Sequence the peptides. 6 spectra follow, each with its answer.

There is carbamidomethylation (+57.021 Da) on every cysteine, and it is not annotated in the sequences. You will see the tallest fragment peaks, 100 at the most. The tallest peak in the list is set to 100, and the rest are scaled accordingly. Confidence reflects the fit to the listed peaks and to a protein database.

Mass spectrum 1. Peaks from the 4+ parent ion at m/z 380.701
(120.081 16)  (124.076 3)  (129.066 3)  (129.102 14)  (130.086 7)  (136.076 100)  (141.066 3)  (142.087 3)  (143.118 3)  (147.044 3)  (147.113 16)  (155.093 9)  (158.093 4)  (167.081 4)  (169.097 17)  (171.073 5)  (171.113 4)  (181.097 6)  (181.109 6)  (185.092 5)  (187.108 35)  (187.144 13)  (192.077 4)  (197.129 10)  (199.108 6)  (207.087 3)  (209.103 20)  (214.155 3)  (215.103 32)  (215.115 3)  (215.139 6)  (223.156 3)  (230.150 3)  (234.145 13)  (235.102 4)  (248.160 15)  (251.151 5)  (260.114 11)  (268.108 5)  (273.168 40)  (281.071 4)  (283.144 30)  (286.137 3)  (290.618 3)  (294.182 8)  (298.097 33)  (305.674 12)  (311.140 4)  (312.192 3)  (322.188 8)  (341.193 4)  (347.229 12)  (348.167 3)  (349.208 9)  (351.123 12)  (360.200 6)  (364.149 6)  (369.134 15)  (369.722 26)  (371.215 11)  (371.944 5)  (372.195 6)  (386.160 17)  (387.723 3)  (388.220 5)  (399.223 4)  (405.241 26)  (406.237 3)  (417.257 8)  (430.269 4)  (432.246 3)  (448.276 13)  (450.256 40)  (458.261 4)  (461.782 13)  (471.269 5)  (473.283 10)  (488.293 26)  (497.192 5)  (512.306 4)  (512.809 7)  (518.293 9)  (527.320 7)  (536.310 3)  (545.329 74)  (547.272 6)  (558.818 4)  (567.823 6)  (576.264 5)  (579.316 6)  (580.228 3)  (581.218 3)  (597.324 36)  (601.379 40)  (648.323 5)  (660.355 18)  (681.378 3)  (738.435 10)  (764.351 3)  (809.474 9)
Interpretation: HCAQTIAHLANRK
Confidence: 90%
Close rivals: none
Formula: C63H106N24O18S
Order not fixed by the main ion series: H1-C2, N11-R12
Peak identities: y5 at 601.38; b2 at 298.10; y6++ at 369.72; y4 at 488.29; y7++ at 405.24; y1 at 147.11; b3 at 369.13; y1-H2O at 129.10; y8++ at 461.78; b3-H2O at 351.12; y6 at 738.44; y7 at 809.47; internal-IAH at 322.19; y3 at 417.26; y1-NH3 at 130.09; y10-NH3++ at 567.82; b4 at 497.19; y4-NH3 at 471.27; y9++ at 512.31; b5-NH3 at 581.22; b5-H2O at 580.23; b7-H2O at 764.35; b5-H2O++ at 290.62

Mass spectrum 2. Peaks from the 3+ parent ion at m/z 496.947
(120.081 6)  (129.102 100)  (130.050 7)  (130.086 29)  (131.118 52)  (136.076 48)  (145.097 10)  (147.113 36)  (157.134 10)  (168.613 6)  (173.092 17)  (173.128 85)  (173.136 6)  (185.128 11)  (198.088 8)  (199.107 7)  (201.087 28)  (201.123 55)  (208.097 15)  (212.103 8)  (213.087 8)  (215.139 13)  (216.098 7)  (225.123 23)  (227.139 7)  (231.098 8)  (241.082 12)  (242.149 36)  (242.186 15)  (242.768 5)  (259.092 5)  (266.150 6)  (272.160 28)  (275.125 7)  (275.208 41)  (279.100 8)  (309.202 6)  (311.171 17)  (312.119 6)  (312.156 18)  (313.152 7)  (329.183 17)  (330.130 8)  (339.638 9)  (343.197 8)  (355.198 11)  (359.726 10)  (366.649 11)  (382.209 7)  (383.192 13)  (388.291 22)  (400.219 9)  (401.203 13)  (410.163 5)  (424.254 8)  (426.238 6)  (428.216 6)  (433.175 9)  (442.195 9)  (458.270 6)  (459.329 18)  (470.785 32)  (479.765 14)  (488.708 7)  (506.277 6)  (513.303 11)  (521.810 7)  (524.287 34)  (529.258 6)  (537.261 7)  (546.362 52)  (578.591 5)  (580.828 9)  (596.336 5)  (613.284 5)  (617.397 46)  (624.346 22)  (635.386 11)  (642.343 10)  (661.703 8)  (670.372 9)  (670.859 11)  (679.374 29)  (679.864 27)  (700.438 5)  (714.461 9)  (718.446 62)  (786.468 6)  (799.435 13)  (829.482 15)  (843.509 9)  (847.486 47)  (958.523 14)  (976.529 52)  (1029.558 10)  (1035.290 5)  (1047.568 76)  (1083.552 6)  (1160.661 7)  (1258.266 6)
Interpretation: IQSLAEETASALKK
Confidence: 99%
Close rivals: none
Formula: C64H113N17O23
Order not fixed by the main ion series: I1-Q2
Peak identities: y1-H2O at 129.10; internal-SL-CO at 173.13; y10 at 1047.57; y7 at 718.45; internal-SL at 201.12; y5 at 546.36; y9 at 976.53; y8 at 847.49; y6 at 617.40; y2 at 275.21; b2 at 242.15; y1 at 147.11; y10++ at 524.29; y1-NH3 at 130.09; y13-H2O++ at 679.37; internal-AE at 201.09; internal-SLA at 272.16; y13-NH3++ at 679.86; b2-NH3 at 225.12; y12++ at 624.35; y3 at 388.29; b3-NH3 at 312.16; y4 at 459.33; internal-TA at 173.09; b3-H2O at 311.17; b3 at 329.18; internal-LK at 242.19; y8-H2O at 829.48; y9-H2O at 958.52; y9-H2O++ at 479.77; internal-SLAE at 401.20; internal-EE-H2O at 241.08; b5 at 513.30; internal-LA at 185.13; internal-TA-CO at 145.10; y10-H2O at 1029.56; y7++ at 359.73; b6 at 642.34; internal-LA-CO at 157.13; internal-QSLA at 400.22; y11++ at 580.83; internal-ET-H2O at 213.09; internal-ASAL at 343.20; internal-ET at 231.10; internal-AEE at 330.13; internal-QS-H2O at 198.09; internal-QS at 216.10; y11 at 1160.66; y6++ at 309.20; internal-AEE-H2O at 312.12; internal-EE at 259.09; y7-H2O at 700.44

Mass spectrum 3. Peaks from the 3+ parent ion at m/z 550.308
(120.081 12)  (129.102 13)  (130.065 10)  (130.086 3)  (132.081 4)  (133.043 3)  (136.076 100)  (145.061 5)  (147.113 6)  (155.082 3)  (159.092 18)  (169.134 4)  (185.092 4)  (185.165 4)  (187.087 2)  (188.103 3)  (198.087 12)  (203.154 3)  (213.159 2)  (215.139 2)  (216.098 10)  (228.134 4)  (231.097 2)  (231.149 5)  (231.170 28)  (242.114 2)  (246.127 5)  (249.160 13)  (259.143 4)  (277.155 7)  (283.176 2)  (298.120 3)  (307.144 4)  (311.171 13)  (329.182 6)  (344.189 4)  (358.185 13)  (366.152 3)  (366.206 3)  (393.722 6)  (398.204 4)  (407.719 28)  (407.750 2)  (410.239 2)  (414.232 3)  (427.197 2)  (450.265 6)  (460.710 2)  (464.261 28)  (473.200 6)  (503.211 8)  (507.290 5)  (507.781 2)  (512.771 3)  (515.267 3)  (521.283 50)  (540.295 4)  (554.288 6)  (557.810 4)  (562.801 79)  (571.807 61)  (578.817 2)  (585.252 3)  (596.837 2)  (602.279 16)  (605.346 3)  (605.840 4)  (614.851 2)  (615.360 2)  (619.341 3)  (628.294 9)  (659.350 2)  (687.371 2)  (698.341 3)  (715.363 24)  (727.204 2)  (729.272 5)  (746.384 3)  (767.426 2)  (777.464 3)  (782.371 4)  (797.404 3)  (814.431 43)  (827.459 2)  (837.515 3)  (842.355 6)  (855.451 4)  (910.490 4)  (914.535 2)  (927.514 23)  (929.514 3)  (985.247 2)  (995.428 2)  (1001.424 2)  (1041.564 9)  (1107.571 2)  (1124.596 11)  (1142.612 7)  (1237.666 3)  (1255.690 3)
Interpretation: NNHHVLVLNTLYIV
Confidence: 99%
Close rivals: none
Formula: C76H121N21O20
Order not fixed by the main ion series: N1-H3, I13-V14
Peak identities: Imm-Y at 136.08; b10-H2O++ at 562.80; b10++ at 571.81; b9++ at 521.28; b7 at 814.43; b8++ at 464.26; b7++ at 407.72; y2 at 231.17; b6 at 715.36; b8 at 927.51; b5 at 602.28; internal-LY-CO at 249.16; internal-LNT-H2O at 311.17; b6++ at 358.19; internal-NT-H2O at 198.09; b10-H2O at 1124.60; internal-NT at 216.10; b9 at 1041.56; b4 at 503.21; b10 at 1142.61; internal-LY at 277.16; internal-LNT at 329.18; internal-LN at 228.13; b8-NH3 at 910.49; b9-NH3++ at 512.77; b11 at 1255.69; b7-NH3 at 797.40; b11-H2O++ at 619.34; b3 at 366.15; b5-NH3 at 585.25; internal-NT-CO at 188.10; b6-NH3 at 698.34; internal-TL at 215.14; a6 at 687.37; y2-H2O at 213.16

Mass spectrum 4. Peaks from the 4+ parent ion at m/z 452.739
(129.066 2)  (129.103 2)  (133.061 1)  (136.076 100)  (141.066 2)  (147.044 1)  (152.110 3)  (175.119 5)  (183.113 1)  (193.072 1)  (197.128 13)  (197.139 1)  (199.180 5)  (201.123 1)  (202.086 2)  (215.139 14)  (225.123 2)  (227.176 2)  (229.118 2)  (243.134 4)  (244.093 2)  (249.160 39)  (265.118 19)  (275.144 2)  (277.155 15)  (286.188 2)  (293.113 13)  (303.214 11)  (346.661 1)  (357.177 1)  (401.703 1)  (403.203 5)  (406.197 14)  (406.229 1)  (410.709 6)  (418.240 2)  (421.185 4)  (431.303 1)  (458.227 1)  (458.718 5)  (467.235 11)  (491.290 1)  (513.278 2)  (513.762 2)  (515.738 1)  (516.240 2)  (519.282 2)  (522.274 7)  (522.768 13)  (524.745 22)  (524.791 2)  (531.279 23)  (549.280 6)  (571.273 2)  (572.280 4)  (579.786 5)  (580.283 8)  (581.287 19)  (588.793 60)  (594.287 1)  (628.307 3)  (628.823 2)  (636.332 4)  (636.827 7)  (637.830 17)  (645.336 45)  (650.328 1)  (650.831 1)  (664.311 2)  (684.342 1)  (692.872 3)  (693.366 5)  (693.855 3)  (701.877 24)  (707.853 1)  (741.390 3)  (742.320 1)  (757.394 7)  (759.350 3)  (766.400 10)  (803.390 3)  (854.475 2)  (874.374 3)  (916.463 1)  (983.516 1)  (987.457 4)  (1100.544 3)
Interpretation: LYELLDQIRDMDRK
Confidence: 99%
Close rivals: none
Formula: C78H130N22O25S
Order not fixed by the main ion series: L1-Y2, Q7-I8, R13-K14
Peak identities: Imm-Y at 136.08; y9++ at 588.79; y10++ at 645.34; a2 at 249.16; y11++ at 701.88; y8++ at 531.28; internal-YE-CO at 265.12; b2 at 277.16; b3 at 406.20; internal-EL-CO at 215.14; internal-YE at 293.11; y8-NH3++ at 522.77; y2 at 303.21; y12++ at 766.40; y9-NH3++ at 580.28; y8-H2O++ at 522.27; y10-NH3++ at 636.83; y12-H2O++ at 757.39; y4 at 549.28; y6++ at 410.71; internal-LL-CO at 199.18; y11-NH3++ at 693.37; y9-H2O++ at 579.79; internal-EL at 243.13; y10-H2O++ at 636.33; y2++ at 152.11; y11-H2O++ at 692.87; y6-NH3 at 803.39; internal-EL-H2O at 225.12; internal-DQ at 244.09; b4 at 519.28; y2-NH3 at 286.19; y5 at 664.31; y1-H2O at 129.10; internal-LD at 229.12; internal-LL at 227.18; y4++ at 275.14; y3 at 418.24; internal-DQIR at 513.28; internal-LDQ at 357.18; a4 at 491.29; internal-LD-CO at 201.12; y6-H2O++ at 401.70; y7-NH3 at 916.46

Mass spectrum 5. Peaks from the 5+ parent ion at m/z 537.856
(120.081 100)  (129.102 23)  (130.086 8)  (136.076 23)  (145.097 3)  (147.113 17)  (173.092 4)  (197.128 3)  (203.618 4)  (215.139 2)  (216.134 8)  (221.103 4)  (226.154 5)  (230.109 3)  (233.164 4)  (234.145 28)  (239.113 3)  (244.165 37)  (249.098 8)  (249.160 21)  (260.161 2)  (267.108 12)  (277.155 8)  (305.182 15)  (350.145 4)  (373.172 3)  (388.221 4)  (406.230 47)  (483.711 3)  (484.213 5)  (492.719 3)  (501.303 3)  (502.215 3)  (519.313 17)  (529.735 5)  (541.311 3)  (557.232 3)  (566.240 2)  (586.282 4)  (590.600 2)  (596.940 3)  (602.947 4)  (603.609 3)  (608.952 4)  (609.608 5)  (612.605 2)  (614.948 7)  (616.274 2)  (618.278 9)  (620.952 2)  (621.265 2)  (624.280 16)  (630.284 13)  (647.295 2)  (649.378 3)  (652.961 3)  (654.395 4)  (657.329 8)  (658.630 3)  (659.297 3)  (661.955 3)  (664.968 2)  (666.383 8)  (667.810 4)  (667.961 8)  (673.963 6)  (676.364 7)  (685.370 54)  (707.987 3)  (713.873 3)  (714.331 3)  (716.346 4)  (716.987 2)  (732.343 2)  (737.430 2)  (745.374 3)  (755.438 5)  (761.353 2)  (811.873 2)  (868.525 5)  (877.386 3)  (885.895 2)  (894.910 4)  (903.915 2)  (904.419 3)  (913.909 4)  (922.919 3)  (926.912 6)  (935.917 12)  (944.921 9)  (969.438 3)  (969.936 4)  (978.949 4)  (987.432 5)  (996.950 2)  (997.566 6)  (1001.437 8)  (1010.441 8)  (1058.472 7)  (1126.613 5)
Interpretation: EHTHQVHDM[+15.9949]QLSRDGTMFITASK
Confidence: 99%
Close rivals: none
Formula: C112H177N35O38S2
Order not fixed by the main ion series: E1-H2, T3-V6, H7-D8, S12-T16
Peak identities: Imm-F at 120.08; y4 at 406.23; y2 at 234.15; y1-H2O at 129.10; y5 at 519.31; y1 at 147.11; y3 at 305.18; b16+++ at 630.28; b16-H2O++ at 935.92; b2 at 267.11; b16++ at 944.92; y1-NH3 at 130.09; y6 at 666.38; y12++ at 657.33; b17-H2O++ at 1001.44; y2-H2O at 216.13; b2-H2O at 249.10; b17++ at 1010.44; b17+++ at 673.96; internal-TA at 173.09; b3-H2O at 350.15; y4-H2O at 388.22; y4++ at 203.62; b8-H2O++ at 483.71; a2 at 239.11; internal-TA-CO at 145.10; y13++ at 713.87; internal-IT-H2O at 197.13; b9-H2O++ at 557.23; b6-H2O at 714.33; b8++ at 492.72; y5-H2O at 501.30; b9++ at 566.24; y5++ at 260.16; b10-H2O++ at 621.27; b6 at 732.34; internal-IT at 215.14

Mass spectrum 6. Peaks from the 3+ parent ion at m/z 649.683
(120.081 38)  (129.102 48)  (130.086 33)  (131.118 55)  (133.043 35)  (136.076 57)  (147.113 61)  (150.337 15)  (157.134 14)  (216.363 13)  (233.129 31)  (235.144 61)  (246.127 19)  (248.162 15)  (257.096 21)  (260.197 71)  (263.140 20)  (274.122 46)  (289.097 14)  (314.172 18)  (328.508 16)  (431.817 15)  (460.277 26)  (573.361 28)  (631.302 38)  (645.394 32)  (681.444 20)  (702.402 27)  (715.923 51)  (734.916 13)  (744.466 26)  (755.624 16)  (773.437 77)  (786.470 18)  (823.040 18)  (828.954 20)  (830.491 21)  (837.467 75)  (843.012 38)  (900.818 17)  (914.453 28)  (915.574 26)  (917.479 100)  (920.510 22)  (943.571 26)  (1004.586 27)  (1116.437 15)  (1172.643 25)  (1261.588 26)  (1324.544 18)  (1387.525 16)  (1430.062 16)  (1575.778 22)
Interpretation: ICQDIRQLFAEIAELK
Confidence: 99%
Close rivals: none
Formula: C86H143N23O26S
Order not fixed by the main ion series: Q3-D4, I5-Q7, A13-E14
Peak identities: y15++ at 917.48; y7 at 773.44; y14++ at 837.47; y2 at 260.20; y1 at 147.11; y12++ at 715.92; y1-H2O at 129.10; b2 at 274.12; Imm-F at 120.08; Imm-C(cam) at 133.04; y1-NH3 at 130.09; b7 at 914.45; y5 at 573.36; y6 at 702.40; y4 at 460.28; y8 at 920.51; y14-NH3++ at 828.95; a2 at 246.13; internal-AEI at 314.17; internal-CQ at 289.10

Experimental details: In terms of species, the sample is from Trichoplusia ni. Digest: trypsin. Measured on Orbitrap Exploris 480 (HCD).